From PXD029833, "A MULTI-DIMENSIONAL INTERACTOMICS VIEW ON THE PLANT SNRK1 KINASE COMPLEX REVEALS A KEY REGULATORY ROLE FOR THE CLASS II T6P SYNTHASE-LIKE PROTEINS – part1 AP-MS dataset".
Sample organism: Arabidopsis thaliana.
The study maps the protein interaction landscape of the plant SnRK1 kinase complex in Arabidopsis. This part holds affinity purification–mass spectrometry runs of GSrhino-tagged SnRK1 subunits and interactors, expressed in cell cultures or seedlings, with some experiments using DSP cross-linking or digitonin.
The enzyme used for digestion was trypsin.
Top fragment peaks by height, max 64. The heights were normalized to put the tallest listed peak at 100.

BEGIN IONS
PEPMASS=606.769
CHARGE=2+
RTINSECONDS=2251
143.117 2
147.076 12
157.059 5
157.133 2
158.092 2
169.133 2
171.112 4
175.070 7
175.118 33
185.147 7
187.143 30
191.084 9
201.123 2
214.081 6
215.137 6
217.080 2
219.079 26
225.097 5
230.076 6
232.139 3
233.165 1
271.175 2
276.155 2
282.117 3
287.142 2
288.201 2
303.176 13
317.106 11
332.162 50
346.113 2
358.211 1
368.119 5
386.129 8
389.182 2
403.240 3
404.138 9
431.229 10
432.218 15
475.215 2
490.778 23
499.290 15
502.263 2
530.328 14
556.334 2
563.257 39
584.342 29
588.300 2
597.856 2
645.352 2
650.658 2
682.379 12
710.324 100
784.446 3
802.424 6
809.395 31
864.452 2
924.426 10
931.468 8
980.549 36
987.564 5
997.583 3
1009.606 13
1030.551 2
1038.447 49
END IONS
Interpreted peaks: a2 (147.076); b2-H2O (157.059); y1-NH3 (158.092); b2 (175.070); y1 (175.118); b3-H2O (214.081); GGD internal (230.076); y2 (232.139); y3 (303.176); SGGD internal (317.106); b5-H2O (386.129); b5 (404.138); y4 (432.218); y5 (563.257); y6 (710.324); y7 (809.395); y8 (924.426)
Interpretation: SSGGDVFMEAGR
Est. probability: 99%
Chemical formula: C49H77N15O19S
Calculated mass: 1211.5241 Da
Explained intensity: 43%